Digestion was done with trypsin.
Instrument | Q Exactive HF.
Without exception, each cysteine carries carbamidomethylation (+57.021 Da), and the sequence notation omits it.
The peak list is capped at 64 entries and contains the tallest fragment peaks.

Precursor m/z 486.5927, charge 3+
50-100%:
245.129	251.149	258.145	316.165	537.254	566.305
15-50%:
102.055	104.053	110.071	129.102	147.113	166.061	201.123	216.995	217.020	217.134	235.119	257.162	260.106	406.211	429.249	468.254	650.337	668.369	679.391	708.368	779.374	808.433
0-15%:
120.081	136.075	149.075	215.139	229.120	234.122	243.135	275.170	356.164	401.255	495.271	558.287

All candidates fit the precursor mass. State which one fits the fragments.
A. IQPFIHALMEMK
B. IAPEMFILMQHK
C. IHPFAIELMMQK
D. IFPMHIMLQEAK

The peptide is IHPFAIELMMQK (C).

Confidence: 99%
Fragment annotation:
102.055	imm(E)
104.053	imm(M)
110.071	imm(H)
120.081	imm(F)
129.102	y1-H2O+
147.113	y1+
215.139	int. IE-CO
217.134	int. PF-CO
235.119	int. HP
243.135	int. IE
245.129	int. PF
251.149	b2+
257.162	y2-H2O+
258.145	y2-NH3+
260.106	int. MQ
275.170	y2+
316.165	int. PFA
406.211	y3+
429.249	int. PFAI
495.271	b4+
537.254	y4+
558.287	int. PFAIE
566.305	b5+
650.337	y5+
679.391	b6+
779.374	y6+
808.433	b7+